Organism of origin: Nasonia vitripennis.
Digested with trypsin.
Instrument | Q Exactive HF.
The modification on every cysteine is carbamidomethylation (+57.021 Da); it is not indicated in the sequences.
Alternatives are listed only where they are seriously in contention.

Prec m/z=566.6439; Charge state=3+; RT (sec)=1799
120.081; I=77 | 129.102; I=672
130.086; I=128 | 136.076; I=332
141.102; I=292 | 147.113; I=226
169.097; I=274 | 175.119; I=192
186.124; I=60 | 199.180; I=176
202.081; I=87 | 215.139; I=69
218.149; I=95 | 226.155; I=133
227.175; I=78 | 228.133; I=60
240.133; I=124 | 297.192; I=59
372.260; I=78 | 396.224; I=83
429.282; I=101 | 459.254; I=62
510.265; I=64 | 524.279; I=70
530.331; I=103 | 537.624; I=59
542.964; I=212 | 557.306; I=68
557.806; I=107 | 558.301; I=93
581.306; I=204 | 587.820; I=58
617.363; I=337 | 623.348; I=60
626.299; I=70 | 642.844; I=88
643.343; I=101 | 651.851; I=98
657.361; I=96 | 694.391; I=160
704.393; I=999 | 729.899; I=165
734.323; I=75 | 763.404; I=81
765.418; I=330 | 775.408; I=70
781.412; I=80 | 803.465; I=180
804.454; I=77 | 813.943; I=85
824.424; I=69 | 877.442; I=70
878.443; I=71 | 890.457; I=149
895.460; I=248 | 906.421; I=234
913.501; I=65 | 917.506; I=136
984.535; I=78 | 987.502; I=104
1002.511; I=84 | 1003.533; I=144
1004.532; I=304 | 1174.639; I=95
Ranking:
* APAGVQGLSNVSSTGPKK, firm, 99%
Molecular formula: C72H124N22O25
Monoisotopic mass: 1696.9108 Da
Backbone bonds with an ion: 15 of 17
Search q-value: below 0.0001
Protein match: SWI/SNF complex subunit SMARCC2 (A0A7M7H7W5)
Position in protein: 316-333
Species: Nasonia vitripennis
Observed mass: 1696.910 Da
Fragment matches:
129.102: y1-H2O
130.086: y1-NH3
141.102: a2
147.113: y1
169.097: b2
202.081: int. SN
226.155: int. PK
228.133: int. VQ
240.133: b3
372.260: y3
396.224: b5
429.282: y4
459.254: y9++
510.265: int. PAGVQG
524.279: b6
530.331: y5
542.964: y17+++
581.306: b7
587.820: y12++
617.363: y6
642.844: y13-H2O++
643.343: y13-NH3++
651.851: y13++
694.391: b8
704.393: y7
729.899: y15++
763.404: b9-H2O
765.418: y16++
781.412: b9
803.465: y8
813.943: y17++
877.442: b10-H2O
878.443: b10-NH3
895.460: b10
917.506: y9
987.502: y10-NH3
1004.532: y10
1174.639: y12